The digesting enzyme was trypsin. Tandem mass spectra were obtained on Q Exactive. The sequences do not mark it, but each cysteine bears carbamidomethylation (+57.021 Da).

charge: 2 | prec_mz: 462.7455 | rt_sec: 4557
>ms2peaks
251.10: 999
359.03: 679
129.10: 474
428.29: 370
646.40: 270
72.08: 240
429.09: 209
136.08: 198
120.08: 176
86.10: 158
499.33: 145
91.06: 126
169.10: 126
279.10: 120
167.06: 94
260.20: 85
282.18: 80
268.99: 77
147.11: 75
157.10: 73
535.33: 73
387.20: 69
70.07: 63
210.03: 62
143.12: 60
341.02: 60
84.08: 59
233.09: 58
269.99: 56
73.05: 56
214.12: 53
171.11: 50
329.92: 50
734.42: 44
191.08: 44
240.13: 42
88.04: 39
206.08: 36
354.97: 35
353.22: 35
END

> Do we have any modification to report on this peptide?
No, nothing to report.

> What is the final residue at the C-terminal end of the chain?
Lysine (K).

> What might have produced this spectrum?
DYFAPAIK
Chance of being right: 99%
Next best: n/a

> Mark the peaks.
70.07 [immonium P] | 84.08 [immonium K-NH3] | 86.10 [immonium L/I] | 88.04 [a1] | 120.08 [immonium F] | 129.10 [y1-H2O] | 136.08 [immonium Y] | 147.11 [y1] | 169.10 [int(AP)] | 240.13 [int(APA)] | 251.10 [a2] | 260.20 [y2] | 279.10 [b2] | 282.18 [int(PAI)] | 353.22 [int(APAI)] | 387.20 [int(FAPA)] | 428.29 [y4] | 499.33 [y5] | 646.40 [y6]

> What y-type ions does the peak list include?
y1, y2, y4, y5 and y6.

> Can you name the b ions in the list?
b2.